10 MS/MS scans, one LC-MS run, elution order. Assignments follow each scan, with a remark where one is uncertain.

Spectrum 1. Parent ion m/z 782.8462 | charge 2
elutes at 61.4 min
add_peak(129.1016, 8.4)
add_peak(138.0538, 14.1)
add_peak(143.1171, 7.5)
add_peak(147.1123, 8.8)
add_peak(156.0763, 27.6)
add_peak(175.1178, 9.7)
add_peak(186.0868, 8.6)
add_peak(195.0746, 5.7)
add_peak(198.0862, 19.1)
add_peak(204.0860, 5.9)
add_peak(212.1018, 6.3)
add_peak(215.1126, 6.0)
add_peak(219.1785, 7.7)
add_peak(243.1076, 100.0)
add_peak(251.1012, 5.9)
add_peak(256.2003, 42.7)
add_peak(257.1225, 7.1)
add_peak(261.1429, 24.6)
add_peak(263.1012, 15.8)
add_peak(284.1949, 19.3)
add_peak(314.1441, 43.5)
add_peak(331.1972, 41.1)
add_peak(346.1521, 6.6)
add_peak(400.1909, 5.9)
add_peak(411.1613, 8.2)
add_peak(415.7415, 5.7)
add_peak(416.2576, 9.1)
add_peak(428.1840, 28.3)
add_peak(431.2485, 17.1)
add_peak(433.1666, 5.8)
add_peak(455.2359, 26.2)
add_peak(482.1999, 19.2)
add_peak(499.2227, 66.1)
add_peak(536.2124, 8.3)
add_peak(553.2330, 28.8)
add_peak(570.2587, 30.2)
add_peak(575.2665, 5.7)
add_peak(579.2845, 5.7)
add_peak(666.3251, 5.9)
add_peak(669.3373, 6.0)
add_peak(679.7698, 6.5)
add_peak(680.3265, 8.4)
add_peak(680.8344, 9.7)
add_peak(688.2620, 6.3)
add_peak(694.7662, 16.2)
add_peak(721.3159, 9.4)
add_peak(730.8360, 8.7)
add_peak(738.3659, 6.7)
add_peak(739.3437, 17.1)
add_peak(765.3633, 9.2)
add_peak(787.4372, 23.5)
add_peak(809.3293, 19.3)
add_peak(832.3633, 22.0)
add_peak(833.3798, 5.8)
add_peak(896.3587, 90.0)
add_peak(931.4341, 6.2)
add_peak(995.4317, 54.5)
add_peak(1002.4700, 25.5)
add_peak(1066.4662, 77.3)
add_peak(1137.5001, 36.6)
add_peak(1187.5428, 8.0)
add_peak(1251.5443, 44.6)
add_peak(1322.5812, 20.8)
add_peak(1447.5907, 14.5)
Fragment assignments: b2 (243.1076) | y8 (896.3587) | y10 (1066.4662) | b5 (499.2227) | y9 (995.4317) | y12 (1251.5443) | b3 (314.1441) | y3 (331.1972) | y11 (1137.5001) | b6 (570.2587) | b6-NH3 (553.2330) | b4 (428.1840) | y10-CH4SO (1002.4700) | y8-CH4SO (832.3633) | y13 (1322.5812) | y7 (809.3293) | b5-NH3 (482.1999) | y1 (147.1123) | NA internal (186.0868) | y1-H2O (129.1016) | b4-NH3 (411.1613) | y12-CH4SO (1187.5428) | ANA internal (257.1225) | y9-CH4SO (931.4341) | a2 (215.1126) | a4 (400.1909) | y5 (575.2665)
Potential peptides:
#1 (cam)-ANANAAVSSM(ox)EDPSK | 0.55
Observed mass: 1563.678 Da

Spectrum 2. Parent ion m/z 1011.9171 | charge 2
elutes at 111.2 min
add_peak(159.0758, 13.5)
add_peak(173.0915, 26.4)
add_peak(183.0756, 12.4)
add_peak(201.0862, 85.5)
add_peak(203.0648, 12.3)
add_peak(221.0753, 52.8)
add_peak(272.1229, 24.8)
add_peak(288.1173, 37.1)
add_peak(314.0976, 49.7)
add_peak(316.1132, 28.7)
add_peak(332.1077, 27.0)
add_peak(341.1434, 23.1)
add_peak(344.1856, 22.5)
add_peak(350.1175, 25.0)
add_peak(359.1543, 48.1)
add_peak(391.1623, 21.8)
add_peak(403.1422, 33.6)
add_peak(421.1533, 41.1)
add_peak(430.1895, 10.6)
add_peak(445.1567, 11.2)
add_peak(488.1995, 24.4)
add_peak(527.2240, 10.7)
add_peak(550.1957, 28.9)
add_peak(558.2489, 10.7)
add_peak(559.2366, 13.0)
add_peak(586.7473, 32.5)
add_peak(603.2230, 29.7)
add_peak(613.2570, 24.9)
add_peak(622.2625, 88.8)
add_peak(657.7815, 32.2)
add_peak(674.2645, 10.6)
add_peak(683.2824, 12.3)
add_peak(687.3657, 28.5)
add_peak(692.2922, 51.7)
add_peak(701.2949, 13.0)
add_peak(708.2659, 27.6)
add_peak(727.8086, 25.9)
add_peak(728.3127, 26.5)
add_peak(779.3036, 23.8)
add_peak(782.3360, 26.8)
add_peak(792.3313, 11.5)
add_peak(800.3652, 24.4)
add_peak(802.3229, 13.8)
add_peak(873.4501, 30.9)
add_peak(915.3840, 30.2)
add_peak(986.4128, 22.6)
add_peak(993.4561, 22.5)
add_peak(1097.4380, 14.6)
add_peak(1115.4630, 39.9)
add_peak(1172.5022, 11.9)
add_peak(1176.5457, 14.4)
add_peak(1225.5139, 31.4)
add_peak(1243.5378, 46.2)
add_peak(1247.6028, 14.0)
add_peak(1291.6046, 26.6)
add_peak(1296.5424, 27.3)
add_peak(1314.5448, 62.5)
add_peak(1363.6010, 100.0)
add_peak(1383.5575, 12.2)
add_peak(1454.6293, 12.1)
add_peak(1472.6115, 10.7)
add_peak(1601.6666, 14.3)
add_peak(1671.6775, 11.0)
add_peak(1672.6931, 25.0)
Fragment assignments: AE internal (201.0862) | b15 (1314.5448) | y2 (221.0753) | ASAE internal (359.1543) | y4 (421.1533) | b12 (1115.4630) | SAE internal (288.1173) | y4-H2O (403.1422) | b14-H2O (1225.5139) | b10 (915.3840) | y6-H2O (603.2230) | y5 (550.1957) | DAE internal (316.1132) | y7 (708.2659) | b15-H2O (1296.5424) | y3-H2O (332.1077) | b9-H2O (782.3360) | AE-CO internal (173.0915) | y3 (350.1175) | b19 (1672.6931) | AEA internal (272.1229) | b9 (800.3652) | y8 (779.3036) | b11 (986.4128) | b4 (391.1623) | b12-H2O (1097.4380) | b18 (1601.6666) | SA internal (159.0758) | AE-H2O internal (183.0756) | y2-H2O (203.0648) | b16-H2O (1383.5575) | b17-H2O (1454.6293) | EAED internal (445.1567) | b17 (1472.6115) | b6-H2O (527.2240)
Potential peptides:
#1 VSM(ox)GPGPSADAEGAASAEAEDS with an M+1 precursor | 0.90
#2 VSMGP(ox)GPSADAEGAASAEAEDS with an M+1 precursor | 0.05
The fragments leave the site open.
Molecular formula: C79H124N22O38S
Cleavages seen: 11 of 21
Observed mass: 2021.820 Da (M+1 peak)

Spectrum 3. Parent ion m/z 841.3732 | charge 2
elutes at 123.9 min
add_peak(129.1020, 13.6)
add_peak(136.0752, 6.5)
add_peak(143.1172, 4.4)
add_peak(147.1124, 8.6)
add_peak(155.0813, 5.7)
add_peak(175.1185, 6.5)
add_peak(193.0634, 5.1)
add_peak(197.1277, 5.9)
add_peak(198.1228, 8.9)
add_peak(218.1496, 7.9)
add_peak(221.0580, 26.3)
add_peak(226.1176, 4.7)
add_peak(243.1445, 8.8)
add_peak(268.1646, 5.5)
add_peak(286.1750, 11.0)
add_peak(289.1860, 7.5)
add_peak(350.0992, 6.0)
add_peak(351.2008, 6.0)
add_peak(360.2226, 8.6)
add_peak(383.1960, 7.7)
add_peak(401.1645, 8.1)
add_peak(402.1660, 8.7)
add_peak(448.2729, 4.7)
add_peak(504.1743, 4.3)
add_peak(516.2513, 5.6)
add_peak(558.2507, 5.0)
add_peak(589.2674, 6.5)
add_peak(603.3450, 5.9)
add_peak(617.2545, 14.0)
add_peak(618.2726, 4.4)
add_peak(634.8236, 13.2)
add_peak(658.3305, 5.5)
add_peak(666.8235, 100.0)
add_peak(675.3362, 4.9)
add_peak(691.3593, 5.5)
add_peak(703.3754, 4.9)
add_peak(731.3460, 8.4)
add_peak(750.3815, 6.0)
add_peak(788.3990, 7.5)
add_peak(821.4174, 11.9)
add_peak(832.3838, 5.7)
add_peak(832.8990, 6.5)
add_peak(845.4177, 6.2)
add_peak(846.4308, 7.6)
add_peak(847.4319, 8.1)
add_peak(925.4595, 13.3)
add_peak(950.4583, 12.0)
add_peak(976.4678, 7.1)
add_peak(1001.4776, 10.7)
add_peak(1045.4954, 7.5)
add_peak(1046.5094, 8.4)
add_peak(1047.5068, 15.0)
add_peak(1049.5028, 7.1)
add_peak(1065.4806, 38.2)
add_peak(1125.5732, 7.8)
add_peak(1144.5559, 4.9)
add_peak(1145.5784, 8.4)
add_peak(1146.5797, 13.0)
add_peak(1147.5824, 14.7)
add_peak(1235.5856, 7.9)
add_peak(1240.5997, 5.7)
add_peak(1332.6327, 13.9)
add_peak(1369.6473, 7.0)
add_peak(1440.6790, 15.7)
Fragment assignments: y14^2 (666.8235) | y11 (1065.4806) | b2 (221.0580) | b6 (617.2545) | y14 (1332.6327) | y1-H2O (129.1020) | y14-CH4SO^2 (634.8236) | y10 (950.4583) | y9 (821.4174) | y4 (360.2226) | y1 (147.1124) | y15^2 (731.3460) | y2 (218.1496) | y13 (1235.5856) | y3 (289.1860) | a6 (589.2674) | b3 (350.0992) | y8 (750.3815) | y7 (603.3450) | PG internal (155.0813) | PGI internal (268.1646) | a2 (193.0634) | b5 (504.1743)
Potential peptides:
#1 GM(diox)EPGIDEAM(ox)TAAAAAK | 0.85
Molecular formula: C67H112N18O28S2
Cleavages seen: 13 of 16
Observed mass: 1680.732 Da

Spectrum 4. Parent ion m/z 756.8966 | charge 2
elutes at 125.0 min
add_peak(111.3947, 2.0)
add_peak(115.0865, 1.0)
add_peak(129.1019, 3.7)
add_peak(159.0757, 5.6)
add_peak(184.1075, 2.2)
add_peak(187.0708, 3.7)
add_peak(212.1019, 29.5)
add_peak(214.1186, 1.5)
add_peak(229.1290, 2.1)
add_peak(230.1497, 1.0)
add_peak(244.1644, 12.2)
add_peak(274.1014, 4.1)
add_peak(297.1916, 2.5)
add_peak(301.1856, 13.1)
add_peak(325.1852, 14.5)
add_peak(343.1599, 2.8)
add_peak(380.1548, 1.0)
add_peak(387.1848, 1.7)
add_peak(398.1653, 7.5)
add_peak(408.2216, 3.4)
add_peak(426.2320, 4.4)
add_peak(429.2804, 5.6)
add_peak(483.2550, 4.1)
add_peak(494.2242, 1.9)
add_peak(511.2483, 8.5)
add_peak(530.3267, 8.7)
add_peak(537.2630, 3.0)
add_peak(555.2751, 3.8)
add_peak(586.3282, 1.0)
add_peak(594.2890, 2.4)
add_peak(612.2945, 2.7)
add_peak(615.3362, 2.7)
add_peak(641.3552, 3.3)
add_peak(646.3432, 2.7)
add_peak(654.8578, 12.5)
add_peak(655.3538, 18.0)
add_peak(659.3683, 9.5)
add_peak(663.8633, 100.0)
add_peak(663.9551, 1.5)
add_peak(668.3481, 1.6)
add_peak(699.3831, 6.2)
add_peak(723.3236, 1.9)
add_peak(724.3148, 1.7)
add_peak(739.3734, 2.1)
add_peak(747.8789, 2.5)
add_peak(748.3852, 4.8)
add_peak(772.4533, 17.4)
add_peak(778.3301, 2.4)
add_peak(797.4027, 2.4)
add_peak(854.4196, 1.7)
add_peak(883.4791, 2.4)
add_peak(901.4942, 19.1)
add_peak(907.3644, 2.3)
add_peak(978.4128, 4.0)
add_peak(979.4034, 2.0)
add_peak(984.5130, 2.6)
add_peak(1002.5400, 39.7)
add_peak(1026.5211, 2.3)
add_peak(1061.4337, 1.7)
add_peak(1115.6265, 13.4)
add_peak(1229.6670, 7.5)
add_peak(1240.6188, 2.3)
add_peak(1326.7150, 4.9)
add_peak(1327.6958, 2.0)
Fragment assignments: y11^2 (663.8633) | y8 (1002.5400) | PN internal (212.1019) | y7 (901.4942) | y11-NH3^2 (655.3538) | y6 (772.4533) | PNL internal (325.1852) | y9 (1115.6265) | y11-H2O^2 (654.8578) | y2 (244.1644) | y5 (659.3683) | y4 (530.3267) | b5 (511.2483) | b4 (398.1653) | y10 (1229.6670) | y12^2 (699.3831) | y3 (429.2804) | a2 (159.0757) | y11 (1326.7150) | precursor-NH3^2 (748.3852) | PNLT internal (426.2320) | a5 (483.2550) | PNLTE internal (555.2751) | b2 (187.0708) | y1-H2O (129.1019) | y5-H2O (641.3552) | b6 (612.2945) | y10^2 (615.3362) | y7-H2O (883.4791) | b6-H2O (594.2890) | PN-CO internal (184.1075) | b7-H2O (723.3236) | b5-NH3 (494.2242) | b7-NH3 (724.3148) | b8 (854.4196) | b4-H2O (380.1548)
Potential peptides:
#1 DAPNLTELETK(cam)PK | 0.70
Observed mass: 1511.779 Da

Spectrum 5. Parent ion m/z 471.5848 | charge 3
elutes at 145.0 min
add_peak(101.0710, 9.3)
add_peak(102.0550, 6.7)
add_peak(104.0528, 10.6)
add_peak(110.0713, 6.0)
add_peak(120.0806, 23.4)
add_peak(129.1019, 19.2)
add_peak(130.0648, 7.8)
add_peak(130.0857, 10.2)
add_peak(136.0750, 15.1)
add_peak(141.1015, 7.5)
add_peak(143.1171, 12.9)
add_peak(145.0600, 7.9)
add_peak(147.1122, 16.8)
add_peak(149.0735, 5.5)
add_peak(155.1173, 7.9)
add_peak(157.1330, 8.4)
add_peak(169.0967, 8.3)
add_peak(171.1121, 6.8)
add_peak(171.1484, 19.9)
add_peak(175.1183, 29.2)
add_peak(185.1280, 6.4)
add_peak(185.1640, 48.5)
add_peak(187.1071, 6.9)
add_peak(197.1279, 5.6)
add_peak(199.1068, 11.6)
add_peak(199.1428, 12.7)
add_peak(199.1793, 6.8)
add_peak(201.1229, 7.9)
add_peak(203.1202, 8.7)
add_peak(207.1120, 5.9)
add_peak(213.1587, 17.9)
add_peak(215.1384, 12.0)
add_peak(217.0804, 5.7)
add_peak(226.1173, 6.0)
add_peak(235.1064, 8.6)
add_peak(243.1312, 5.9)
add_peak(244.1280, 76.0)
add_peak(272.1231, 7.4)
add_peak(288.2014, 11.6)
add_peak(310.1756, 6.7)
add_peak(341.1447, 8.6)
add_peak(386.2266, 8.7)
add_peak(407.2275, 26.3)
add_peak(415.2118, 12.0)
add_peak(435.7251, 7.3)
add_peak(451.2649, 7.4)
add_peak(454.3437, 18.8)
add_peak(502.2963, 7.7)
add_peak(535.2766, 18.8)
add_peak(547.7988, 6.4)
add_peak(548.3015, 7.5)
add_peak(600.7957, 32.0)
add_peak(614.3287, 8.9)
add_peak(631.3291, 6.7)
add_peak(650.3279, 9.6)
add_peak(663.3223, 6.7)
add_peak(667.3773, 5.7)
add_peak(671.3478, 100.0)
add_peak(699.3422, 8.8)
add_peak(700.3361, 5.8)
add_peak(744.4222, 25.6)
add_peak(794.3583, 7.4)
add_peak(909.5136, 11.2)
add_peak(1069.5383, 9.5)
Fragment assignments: a2 (185.1640) | y9^2 (600.7957) | y3 (407.2275) | F immonium (120.0806) | y1-H2O (129.1019) | y8^2 (535.2766) | b2 (213.1587) | y1 (147.1122) | Y immonium (136.0750) | y7 (909.5136) | M immonium (104.0528) | y1-NH3 (130.0857) | y10^2 (650.3279) | y8 (1069.5383) | y4-H2O (502.2963) | y2 (310.1756) | y5 (667.3773)
Potential peptides:
#1 IVMC(cam)GK(cam)FLPYK | 0.75
Observed mass: 1411.733 Da

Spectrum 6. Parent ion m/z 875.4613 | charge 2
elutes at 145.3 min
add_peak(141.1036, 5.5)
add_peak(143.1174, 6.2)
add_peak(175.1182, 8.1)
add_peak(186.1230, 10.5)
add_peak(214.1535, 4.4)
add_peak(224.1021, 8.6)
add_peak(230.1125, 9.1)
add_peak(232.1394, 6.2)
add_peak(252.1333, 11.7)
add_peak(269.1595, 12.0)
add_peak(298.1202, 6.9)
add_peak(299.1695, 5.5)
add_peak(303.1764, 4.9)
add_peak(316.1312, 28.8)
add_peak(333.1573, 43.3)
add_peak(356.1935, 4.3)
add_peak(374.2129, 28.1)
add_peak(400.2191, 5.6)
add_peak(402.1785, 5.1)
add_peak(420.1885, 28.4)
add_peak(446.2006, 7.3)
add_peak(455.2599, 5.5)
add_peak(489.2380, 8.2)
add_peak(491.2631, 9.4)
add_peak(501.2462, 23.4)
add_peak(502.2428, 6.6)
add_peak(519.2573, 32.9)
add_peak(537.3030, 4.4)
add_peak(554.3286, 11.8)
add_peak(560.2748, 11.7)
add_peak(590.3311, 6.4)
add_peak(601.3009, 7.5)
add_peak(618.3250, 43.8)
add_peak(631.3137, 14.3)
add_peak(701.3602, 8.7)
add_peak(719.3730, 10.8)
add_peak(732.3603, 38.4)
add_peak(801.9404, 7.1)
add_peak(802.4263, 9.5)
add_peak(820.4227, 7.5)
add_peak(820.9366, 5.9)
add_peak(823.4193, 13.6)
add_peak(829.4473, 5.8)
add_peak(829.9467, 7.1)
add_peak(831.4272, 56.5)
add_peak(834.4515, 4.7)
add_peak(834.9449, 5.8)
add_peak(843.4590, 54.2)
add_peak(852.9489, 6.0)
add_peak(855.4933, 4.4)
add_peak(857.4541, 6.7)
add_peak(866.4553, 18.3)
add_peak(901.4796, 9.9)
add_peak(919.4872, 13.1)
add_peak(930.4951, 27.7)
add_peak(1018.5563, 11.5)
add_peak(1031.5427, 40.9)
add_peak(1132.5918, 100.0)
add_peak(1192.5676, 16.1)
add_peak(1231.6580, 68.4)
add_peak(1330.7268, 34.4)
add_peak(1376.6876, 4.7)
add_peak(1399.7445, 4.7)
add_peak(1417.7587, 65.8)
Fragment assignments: y12 (1132.5918) | y13 (1231.6580) | y15 (1417.7587) | y9 (831.4272) | precursor-CH4SO^2 (843.4590) | b5 (618.3250) | b2 (333.1573) | y11 (1031.5427) | y8 (732.3603) | y14 (1330.7268) | b4 (519.2573) | b2-NH3 (316.1312) | b3 (420.1885) | y4 (374.2129) | y10 (930.4951) | b4-H2O (501.2462) | precursor-H2O^2 (866.4553) | y7 (631.3137) | b8 (919.4872) | b2-CH4SO (269.1595) | b5-CH4SO (554.3286) | y6 (560.2748) | b9 (1018.5563) | b6 (719.3730) | b8-H2O (901.4796) | a4 (491.2631) | b6-H2O (701.3602) | y5 (489.2380) | y1 (175.1182) | b5-NH3 (601.3009) | b7 (820.4227) | y16^2 (801.9404) | a5 (590.3311) | y2 (232.1394) | b4-CH4SO (455.2599) | b3-H2O (402.1785) | y3 (303.1764) | y15-H2O (1399.7445) | b8-CH4SO (855.4933) | b3-CH4SO (356.1935)
Potential peptides:
#1 M(ox)K(cam)SVVTTVVTAADAAGR | 0.85
#2 (cam)-M(ox)KSVVTTVVTAADAAGR | 0.05
The fragments leave the site open.
Molecular formula: C72H128N22O26S
Cleavages seen: 16 of 16
Observed mass: 1748.908 Da

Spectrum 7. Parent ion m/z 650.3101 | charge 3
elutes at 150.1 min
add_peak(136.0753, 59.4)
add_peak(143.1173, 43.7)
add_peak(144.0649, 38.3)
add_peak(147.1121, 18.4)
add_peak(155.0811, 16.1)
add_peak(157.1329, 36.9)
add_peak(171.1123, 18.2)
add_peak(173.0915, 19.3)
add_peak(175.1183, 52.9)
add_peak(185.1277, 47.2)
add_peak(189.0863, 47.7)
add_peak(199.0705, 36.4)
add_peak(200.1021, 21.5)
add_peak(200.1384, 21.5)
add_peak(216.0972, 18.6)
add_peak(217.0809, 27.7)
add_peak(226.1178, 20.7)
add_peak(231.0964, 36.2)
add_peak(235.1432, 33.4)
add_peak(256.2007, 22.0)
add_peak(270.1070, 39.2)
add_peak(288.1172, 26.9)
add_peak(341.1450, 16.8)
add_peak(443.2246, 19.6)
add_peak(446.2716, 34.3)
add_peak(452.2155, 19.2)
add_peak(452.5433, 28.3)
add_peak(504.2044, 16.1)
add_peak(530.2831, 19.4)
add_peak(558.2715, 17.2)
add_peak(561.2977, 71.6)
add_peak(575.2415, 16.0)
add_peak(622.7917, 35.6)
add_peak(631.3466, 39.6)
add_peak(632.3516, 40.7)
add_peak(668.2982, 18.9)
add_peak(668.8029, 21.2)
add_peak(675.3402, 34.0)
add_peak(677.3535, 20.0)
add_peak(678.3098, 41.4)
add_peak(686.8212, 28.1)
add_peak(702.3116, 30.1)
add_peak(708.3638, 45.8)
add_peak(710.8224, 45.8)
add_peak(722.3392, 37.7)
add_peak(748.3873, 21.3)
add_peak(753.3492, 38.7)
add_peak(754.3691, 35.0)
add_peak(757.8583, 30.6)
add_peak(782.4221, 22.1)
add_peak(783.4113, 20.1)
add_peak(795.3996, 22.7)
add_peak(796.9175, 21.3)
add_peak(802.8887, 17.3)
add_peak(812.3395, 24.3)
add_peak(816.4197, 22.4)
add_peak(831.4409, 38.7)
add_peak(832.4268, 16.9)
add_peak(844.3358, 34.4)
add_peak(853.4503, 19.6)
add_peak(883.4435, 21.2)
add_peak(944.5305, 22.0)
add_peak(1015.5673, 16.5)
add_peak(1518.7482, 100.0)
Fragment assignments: Y immonium (136.0753) | y13^2 (753.3492) | y6-H2O (702.3116) | y11^2 isotope (668.8029) | b5 (443.2246) | y11^2 (668.2982) | b3 (216.0972) | y1 (147.1121) | y14^2 (802.8887)
Potential peptides:
#1 SGAQVAVIDNLC(cam)HSYGEK with an M+1 precursor | 0.65
Observed mass: 1947.908 Da (M+1 peak)

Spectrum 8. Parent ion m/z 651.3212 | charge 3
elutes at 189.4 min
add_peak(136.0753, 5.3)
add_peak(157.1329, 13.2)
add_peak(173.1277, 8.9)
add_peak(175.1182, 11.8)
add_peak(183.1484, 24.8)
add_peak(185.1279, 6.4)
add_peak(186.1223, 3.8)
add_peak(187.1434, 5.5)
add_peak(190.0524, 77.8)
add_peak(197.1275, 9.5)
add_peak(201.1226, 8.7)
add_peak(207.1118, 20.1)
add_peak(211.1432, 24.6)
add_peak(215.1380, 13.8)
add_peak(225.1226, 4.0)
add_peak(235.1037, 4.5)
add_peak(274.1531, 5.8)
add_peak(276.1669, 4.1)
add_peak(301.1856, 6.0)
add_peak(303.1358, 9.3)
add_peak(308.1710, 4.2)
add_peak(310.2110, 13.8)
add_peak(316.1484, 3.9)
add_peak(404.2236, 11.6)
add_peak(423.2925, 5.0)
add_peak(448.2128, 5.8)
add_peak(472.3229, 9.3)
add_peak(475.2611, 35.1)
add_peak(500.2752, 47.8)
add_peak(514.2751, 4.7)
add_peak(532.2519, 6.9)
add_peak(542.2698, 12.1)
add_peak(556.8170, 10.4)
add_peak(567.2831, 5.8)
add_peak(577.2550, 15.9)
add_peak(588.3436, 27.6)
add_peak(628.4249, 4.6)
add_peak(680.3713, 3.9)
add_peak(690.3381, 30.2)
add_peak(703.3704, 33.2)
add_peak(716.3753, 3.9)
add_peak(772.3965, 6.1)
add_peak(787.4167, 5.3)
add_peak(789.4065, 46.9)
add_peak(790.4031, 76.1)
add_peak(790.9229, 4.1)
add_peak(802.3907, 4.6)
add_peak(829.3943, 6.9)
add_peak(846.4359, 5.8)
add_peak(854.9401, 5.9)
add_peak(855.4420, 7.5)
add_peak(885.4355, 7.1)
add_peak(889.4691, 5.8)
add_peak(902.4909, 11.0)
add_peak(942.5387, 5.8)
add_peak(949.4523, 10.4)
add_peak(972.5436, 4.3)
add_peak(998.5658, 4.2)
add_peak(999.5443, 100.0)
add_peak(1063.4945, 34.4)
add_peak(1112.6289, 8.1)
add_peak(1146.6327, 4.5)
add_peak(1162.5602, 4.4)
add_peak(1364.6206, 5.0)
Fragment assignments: y7 (790.4031) | y4 (475.2611) | b9 (1063.4945) | y6 (703.3704) | y5 (588.3436) | a2 (207.1118) | b5 (542.2698) | y1 (175.1182) | y3 (404.2236) | b8 (949.4523) | b9^2 (532.2519) | y7-H2O (772.3965) | y10-NH3^2 (567.2831) | y8 (889.4691) | Y immonium (136.0753) | b12 (1364.6206) | a5 (514.2751) | b7 (802.3907) | b2 (235.1037) | b10 (1162.5602) | GLH internal (308.1710) | y2 (276.1669) | SDL internal (316.1484)
Potential peptides:
#1 SFGLHPYFNVSDLAQTR | 0.90
Molecular formula: C89H130N24O26
Cleavages seen: 12 of 16
Observed mass: 1950.942 Da
Peptide ends: one end was not made by the enzyme

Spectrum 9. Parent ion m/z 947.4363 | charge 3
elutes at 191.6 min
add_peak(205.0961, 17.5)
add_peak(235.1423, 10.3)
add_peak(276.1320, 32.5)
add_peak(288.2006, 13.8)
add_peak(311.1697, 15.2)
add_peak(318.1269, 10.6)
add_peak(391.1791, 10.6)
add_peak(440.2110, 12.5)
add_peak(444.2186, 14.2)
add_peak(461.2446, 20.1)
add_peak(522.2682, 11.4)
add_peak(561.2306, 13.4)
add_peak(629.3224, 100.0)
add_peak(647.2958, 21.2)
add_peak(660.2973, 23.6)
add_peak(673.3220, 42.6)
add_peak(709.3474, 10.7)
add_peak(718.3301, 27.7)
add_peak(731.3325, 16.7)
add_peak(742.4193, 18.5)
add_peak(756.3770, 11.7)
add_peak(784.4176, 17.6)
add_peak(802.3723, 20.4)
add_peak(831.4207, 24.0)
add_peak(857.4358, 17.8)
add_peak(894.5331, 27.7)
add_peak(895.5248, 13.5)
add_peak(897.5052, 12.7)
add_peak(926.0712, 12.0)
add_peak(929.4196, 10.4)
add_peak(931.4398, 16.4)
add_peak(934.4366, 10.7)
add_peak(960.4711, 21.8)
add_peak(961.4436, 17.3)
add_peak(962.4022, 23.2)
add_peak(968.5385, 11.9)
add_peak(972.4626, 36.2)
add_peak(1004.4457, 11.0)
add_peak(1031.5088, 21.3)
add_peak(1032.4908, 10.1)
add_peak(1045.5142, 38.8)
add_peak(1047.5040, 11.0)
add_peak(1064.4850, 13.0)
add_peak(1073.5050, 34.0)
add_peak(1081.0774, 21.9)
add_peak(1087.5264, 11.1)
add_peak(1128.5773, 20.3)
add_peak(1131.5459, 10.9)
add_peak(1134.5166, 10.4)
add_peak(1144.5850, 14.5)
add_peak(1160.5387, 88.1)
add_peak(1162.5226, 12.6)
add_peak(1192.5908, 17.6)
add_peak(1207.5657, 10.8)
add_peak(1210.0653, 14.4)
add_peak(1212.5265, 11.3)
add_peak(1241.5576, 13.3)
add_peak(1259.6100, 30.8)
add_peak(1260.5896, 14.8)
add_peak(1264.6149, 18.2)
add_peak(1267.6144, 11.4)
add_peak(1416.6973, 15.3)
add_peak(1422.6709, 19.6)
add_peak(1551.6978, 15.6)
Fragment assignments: y5 (629.3224) | y10 (1160.5387) | y8 (972.4626) | y9 (1073.5050) | y11 (1259.6100) | b6 (660.2973) | b9 (962.4022) | b8 (802.3723) | y12 (1422.6709) | y7 (857.4358) | b7 (731.3325) | y13 (1551.6978) | y2 (288.2006) | b5 (561.2306)
Potential peptides:
#1 DVSMQVAAC(cam)P(ox)NVEYVSTDDIPDEIR with an M+1 precursor | 0.90
Molecular formula: C118H187N31O46S2
Cleavages seen: 14 of 24
Observed mass: 2839.287 Da (M+1 peak)

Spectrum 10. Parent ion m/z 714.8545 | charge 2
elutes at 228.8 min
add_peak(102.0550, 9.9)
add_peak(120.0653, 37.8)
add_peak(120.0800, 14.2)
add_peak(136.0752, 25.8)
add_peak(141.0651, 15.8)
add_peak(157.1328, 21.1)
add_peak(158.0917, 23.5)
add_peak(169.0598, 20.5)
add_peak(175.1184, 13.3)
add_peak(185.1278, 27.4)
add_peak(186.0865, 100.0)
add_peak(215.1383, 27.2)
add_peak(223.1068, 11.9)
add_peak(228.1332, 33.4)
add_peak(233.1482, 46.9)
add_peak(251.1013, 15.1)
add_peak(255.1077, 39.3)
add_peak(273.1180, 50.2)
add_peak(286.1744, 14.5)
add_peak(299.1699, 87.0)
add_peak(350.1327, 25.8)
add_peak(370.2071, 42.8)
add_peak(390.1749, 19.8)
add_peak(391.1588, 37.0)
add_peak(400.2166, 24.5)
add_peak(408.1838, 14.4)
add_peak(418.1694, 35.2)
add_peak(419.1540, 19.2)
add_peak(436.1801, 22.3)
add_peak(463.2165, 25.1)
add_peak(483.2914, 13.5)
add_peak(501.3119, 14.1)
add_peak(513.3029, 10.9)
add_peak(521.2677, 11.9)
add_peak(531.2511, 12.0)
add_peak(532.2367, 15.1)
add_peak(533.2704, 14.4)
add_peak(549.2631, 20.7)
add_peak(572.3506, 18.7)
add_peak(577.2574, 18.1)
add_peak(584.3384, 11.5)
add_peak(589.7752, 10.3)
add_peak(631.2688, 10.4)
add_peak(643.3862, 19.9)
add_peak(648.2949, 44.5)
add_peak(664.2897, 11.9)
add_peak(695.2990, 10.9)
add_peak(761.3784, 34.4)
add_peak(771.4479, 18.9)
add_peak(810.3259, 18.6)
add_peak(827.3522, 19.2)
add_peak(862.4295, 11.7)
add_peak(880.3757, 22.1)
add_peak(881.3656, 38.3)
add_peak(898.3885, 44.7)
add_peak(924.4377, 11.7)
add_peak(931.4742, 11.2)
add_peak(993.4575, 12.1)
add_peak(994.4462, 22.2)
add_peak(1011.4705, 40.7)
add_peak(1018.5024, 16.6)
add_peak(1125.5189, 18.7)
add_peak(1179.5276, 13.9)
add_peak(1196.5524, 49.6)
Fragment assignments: b2 (186.0865) | AIN internal (299.1699) | b3 (273.1180) | b11 (1196.5524) | y2 (233.1482) | b8 (898.3885) | AINA internal (370.2071) | b9 (1011.4705) | b3-H2O (255.1077) | b8-NH3 (881.3656) | y1 (120.0653) | b4-H2O (418.1694) | IN internal (228.1332) | AI internal (185.1278) | y2-H2O (215.1383) | Y immonium (136.0752) | DYA internal (350.1327) | IDYA internal (463.2165) | y4-H2O (400.2166) | a2 (158.0917) | b4 (436.1801) | b9-NH3 (994.4462) | b8-H2O (880.3757) | AI-CO internal (157.1328) | b5 (549.2631) | b2-NH3 (169.0598) | b4-NH3 (419.1540) | b7 (827.3522) | b10 (1125.5189) | b7-NH3 (810.3259) | b5-NH3 (532.2367) | SY internal (251.1013) | y3-H2O (286.1744) | a4 (408.1838) | b11-NH3 (1179.5276) | b9-H2O (993.4575) | b5-H2O (531.2511) | a5 (521.2677) | b6 (664.2897) | SY-CO internal (223.1068) | y8-H2O (862.4295) | y6-H2O (584.3384) | y5-H2O (513.3029) | y1-H2O (102.0550)
Potential peptides:
#1 ANSYIDYAINALT | 0.99
Molecular formula: C64H97N15O22
Cleavages seen: 11 of 12
Observed mass: 1427.694 Da
Peptide ends: one end was not made by the enzyme

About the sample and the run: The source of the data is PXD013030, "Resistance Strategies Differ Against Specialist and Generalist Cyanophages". Sample details: organism: Synechococcus; treatment: cyanophage infection. The enzyme used for digestion was trypsin. Fragmentation by HCD; spectra measured on Q Exactive.